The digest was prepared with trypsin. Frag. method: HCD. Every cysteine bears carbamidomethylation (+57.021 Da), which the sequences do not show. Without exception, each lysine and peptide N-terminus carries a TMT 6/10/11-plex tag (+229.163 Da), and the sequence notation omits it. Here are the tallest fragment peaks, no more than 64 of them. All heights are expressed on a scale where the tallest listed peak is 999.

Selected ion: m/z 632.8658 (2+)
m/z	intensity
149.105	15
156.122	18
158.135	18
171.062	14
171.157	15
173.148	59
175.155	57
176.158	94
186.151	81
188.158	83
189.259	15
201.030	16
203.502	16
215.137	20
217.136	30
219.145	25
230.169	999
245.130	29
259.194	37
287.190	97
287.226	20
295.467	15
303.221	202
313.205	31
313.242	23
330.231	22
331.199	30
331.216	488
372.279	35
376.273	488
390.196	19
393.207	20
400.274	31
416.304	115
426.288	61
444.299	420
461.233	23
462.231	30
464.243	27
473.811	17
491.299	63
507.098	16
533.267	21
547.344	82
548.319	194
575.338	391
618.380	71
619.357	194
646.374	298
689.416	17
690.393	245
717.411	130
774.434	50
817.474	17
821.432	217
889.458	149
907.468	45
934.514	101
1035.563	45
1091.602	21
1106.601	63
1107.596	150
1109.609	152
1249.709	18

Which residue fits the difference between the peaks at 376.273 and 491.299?
Peak-to-peak difference 115.026; matches aspartate (D), residue mass 115.027.

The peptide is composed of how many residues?
8 amino acid residues.

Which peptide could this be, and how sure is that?
TLMAAGDK
Confidence: high

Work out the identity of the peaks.
* 217.136 = internal LM-CO
* 230.169 = tag ion
* 245.130 = internal LM
* 303.221 = a1
* 331.216 = b1
* 376.273 = y1
* 416.304 = a2
* 426.288 = b2-H2O
* 444.299 = b2
* 491.299 = y2
* 547.344 = a3
* 548.319 = y3
* 575.338 = b3
* 618.380 = a4
* 619.357 = y4
* 646.374 = b4
* 689.416 = a5
* 690.393 = y5
* 717.411 = b5
* 774.434 = b6
* 821.432 = y6
* 889.458 = b7
* 934.514 = y7

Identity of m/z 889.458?
The signal at m/z 889.458 is annotated b7: the first 7 residues (TLMAAGD), charge 1+.